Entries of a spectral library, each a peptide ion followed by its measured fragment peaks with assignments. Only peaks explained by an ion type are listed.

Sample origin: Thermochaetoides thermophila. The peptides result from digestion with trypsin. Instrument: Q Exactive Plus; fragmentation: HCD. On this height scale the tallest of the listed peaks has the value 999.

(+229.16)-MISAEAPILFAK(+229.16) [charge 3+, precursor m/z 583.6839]
```text
102.0546 | 13 imm. E
120.0804 | 99 imm. F
169.0966 | 14 int(AP)
183.1487 | 183 int(PI-CO)
201.0866 | 20 int(AE)
211.1436 | 129 int(PI)
230.1696 | 76 tag ion
233.1642 | 45 int(LF-CO)
261.1586 | 21 int(LF)
297.6927 | 13 y3²⁺
324.2270 | 47 int(PIL)
361.2095 | 36 b1
376.2745 | 311 y1
447.3116 | 553 y2
459.3020 | 17 y6²⁺
474.2937 | 64 b2
543.3148 | 25 b3-H2O
561.3253 | 78 b3
594.3799 | 785 y3
604.3657 | 22 a4
614.3520 | 24 b4-H2O
632.3629 | 151 b4
707.4638 | 426 y4
733.4102 | 64 a5
761.4050 | 603 b5
804.4464 | 40 a6
814.4302 | 44 b6-H2O
820.5485 | 76 y5
832.4420 | 999 b6
917.6005 | 68 y6
929.4954 | 57 b7
1014.5836 | 36 a8
1042.5786 | 198 b8
1155.6611 | 25 b9
```
Estimated probability: 99%